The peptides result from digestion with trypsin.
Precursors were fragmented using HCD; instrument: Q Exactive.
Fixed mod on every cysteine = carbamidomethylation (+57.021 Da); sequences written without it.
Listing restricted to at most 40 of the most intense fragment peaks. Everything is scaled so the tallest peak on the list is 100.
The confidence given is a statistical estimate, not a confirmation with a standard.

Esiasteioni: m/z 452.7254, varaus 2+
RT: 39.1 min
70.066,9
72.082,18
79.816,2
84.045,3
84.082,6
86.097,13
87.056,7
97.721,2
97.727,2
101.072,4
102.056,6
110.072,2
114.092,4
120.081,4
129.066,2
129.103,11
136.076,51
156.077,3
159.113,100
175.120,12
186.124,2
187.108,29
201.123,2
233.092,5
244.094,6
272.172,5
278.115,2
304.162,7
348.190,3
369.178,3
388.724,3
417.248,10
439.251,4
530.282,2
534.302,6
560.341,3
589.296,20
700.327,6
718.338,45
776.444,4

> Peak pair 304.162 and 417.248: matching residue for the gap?
Peak-to-peak difference 113.086; matches leucine or isoleucine (L/I), residue mass 113.084.

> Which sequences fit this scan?
SVEGDIER
Chance of being right: 99%

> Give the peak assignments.
72.082 -> Imm-V, 84.045 -> Imm-E-H2O, 86.097 -> Imm-L/I, 102.056 -> Imm-E, 159.113 -> a2, 175.120 -> y1, 187.108 -> b2, 304.162 -> y2, 417.248 -> y3, 589.296 -> y5, 700.327 -> y6-H2O, 718.338 -> y6

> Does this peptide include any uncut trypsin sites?
No, none.

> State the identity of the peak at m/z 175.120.
It is y1 at m/z 175.120: the last residue (R), charge 1+.

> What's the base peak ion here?
The peak at m/z 159.113 is a2: the first 2 residues (SV), charge 1+, minus CO.

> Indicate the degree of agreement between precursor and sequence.
Taking 452.7222 as the calculated m/z, the error equals +7.1 ppm.